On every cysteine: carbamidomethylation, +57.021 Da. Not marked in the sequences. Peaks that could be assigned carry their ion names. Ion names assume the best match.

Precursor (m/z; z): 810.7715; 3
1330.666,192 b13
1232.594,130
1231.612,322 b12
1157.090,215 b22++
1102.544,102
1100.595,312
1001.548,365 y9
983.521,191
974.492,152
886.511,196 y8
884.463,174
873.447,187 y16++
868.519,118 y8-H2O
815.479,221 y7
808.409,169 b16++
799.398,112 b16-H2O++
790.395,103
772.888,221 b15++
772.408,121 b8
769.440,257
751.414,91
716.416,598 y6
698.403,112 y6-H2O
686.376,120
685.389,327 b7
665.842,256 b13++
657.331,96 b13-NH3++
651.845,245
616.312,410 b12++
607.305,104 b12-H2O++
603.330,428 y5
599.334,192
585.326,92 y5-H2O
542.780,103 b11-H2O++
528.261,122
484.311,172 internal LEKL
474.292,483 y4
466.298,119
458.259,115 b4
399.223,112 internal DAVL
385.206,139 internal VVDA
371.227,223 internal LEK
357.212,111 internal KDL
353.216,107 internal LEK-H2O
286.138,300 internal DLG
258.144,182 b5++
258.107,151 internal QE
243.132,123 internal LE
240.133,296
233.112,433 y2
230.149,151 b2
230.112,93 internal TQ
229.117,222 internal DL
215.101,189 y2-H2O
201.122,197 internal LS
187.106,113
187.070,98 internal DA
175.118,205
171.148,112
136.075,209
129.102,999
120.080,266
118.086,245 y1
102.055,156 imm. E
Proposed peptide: TKDLGGLSTTQEVVDAVLEKLDV
Est. probability: 99%
Next best: none found
Backbone bonds with an ion: 15 of 22 | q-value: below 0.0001 | Species: Marchantia polymorpha | Order not shown by the fragments: T1-K2, D3-L4, G6-L7, T9-E12, K20-L21

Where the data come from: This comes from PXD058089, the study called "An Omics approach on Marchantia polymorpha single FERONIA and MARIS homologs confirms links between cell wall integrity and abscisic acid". This one is from Marchantia polymorpha. The sample was digested using trypsin. MS2 spectra: HCD, acquired on Q Exactive Plus.